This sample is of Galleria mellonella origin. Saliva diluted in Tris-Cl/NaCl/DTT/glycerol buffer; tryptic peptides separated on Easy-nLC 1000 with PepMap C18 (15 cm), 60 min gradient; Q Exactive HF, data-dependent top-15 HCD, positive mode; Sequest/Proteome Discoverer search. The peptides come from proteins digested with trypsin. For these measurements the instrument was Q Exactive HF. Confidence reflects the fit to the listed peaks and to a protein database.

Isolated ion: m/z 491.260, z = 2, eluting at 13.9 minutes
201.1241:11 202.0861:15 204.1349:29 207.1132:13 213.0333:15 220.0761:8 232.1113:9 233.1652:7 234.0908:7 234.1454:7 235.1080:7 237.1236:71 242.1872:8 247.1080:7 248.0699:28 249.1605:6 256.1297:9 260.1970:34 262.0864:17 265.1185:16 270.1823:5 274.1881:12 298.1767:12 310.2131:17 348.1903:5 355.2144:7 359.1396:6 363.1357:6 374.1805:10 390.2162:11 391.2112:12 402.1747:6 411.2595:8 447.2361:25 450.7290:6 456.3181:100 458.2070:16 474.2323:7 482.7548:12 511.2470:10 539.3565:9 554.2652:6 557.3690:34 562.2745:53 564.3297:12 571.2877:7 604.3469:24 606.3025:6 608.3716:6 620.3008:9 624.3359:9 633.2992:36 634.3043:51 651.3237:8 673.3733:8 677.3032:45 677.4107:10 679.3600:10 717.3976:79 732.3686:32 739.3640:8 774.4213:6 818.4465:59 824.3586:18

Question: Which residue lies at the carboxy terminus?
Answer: That is lysine (K).

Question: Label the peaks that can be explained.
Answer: [(237.1236, "a2"), (242.1872, "y2-H2O"), (247.1080, "b2-H2O"), (260.1970, "y2"), (265.1185, "b2"), (270.1823, "y5-H2O^2"), (298.1767, "internal TPV"), (310.2131, "internal PVL"), (359.1396, "internal C[Carbamidomethyl]TP"), (363.1357, "internal TC[Carbamidomethyl]T"), (411.2595, "internal TPVL"), (456.3181, "y4"), (458.2070, "internal C[Carbamidomethyl]TPV"), (539.3565, "y5-H2O"), (557.3690, "y5"), (717.3976, "y6"), (818.4465, "y7")]

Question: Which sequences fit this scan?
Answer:
* YTC[Carbamidomethyl]TPVLK (99%)